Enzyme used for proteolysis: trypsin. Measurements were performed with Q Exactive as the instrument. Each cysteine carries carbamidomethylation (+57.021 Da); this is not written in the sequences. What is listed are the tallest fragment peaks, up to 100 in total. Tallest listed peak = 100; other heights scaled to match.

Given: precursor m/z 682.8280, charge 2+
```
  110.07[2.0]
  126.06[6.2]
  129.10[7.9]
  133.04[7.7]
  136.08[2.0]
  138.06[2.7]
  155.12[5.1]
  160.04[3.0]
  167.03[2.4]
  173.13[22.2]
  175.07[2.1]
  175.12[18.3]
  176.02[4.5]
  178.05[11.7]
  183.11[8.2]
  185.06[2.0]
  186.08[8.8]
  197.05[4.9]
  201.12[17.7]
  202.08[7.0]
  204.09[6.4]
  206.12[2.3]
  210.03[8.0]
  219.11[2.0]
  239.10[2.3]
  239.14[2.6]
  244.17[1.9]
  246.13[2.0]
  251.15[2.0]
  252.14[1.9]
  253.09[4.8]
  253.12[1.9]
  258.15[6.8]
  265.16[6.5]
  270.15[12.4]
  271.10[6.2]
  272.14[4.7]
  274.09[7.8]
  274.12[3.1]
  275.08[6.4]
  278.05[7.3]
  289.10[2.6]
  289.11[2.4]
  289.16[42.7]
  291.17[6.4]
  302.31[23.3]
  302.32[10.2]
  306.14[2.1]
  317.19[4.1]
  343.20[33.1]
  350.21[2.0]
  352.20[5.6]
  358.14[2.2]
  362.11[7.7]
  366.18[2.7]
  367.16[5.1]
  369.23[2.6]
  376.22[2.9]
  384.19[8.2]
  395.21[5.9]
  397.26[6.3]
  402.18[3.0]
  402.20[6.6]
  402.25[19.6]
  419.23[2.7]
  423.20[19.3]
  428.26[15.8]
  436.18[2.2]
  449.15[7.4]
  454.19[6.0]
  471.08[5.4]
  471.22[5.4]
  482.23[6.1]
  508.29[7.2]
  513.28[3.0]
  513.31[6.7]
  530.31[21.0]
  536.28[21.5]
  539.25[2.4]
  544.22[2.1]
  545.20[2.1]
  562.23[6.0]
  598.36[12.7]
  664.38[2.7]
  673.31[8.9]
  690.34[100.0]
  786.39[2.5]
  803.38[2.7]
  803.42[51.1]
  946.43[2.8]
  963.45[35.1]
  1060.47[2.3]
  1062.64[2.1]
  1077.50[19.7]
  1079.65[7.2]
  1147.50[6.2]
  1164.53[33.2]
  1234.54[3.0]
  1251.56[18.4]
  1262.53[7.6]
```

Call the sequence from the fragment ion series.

Neutral precursor mass: 1363.641 Da, from m/z 682.8280 at charge 2+.

y series | from C-terminus | start H2O + H+ (19.018):
y1 175.12: +156.10 = R
y2 289.16: +114.04 = N
y3 402.25: +113.09 = L/I
y4 530.31: +128.06 = Q
y5 690.34: +160.03 = C(+57.02)
y6 803.42: +113.08 = L/I
y7 963.45: +160.03 = C(+57.02)
y8 1077.50: +114.05 = N
y9 1164.53: +87.03 = S
y10 1251.56: +87.03 = S
What is left from the last y ion to MH+: 113.09 = L/I

b fragments, read from the N-terminus, starting with one proton (1.007):
b2 201.12: +200.11 = possibly L/I + S, or T + V
b4 402.20: +201.08 = possibly N + S
b5 562.23: +160.03 = C(+57.02)

The matching sequence is LSSNCICQINR, which has a calculated mass of 1363.634 Da. Note that the steps do not separate L from I.

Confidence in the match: 0.99
Ions assigned: 175.12 y1, 289.16 y2, 402.25 y3, 530.31 y4, 690.34 y5, 803.42 y6, 963.45 y7, 482.23 y7^2, 1077.50 y8, 539.25 y8^2, 1164.53 y9, 1251.56 y10, 201.12 b2, 402.20 b4, 562.23 b5, 272.14 y2-17, 513.28 y4-17, 673.31 y5-17, 786.39 y6-17, 946.43 y7-17, 1060.47 y8-17, 1147.50 y9-17, 1234.54 y10-17, 183.11 b2-18, 270.15 b3-18, 384.19 b4-18, 544.22 b5-18, 545.20 b5-17, 173.13 a2, 175.07 internal-SS, 202.08 internal-SN, 246.13 internal-CI-28, 271.10 internal-SSN-18, 274.12 internal-CI, 275.08 internal-NC, 289.10 internal-CQ, 289.11 internal-SSN, 362.11 internal-SNC, 402.18 internal-ICQ, 449.15 internal-SSNC, 133.04 immonium C(cam)